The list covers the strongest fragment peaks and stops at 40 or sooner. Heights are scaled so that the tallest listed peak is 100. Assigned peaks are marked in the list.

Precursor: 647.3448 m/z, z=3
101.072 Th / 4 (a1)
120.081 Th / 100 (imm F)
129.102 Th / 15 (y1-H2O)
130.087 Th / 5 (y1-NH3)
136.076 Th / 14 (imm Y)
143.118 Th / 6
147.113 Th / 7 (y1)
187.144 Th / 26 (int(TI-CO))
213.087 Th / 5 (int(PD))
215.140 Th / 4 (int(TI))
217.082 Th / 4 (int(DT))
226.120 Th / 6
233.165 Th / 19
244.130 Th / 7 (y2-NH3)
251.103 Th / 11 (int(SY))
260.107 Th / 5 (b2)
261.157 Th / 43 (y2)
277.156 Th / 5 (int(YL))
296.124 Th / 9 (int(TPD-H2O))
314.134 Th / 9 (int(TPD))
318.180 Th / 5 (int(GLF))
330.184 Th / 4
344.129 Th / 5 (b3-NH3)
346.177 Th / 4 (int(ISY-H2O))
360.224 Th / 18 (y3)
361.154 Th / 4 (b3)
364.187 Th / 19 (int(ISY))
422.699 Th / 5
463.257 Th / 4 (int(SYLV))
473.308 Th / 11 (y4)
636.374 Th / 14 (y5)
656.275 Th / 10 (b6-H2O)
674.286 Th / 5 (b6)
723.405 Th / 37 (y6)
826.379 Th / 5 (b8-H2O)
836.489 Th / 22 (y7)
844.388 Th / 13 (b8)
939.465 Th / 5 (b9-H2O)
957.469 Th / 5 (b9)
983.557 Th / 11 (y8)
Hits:
- QMTPDTIGLFISYLVNK [0.99]
Molecular formula: C89H142N20O26S
Bonds covered: 12 of 16
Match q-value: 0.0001
Protein: Uncharacterized protein YtxK (ytxK, P37876)
Location: 96-112
Organism: Bacillus subtilis
Residues whose order the peaks leave open: Q1-M2, P4-T6, I7-G8

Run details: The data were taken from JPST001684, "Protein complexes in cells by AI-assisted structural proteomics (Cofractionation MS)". In terms of species, the sample is from Bacillus subtilis subsp. subtilis str. 168. Sample conditions: strain: 168. The digestion used trypsin. The experiment used Q Exactive as its mass spectrometer.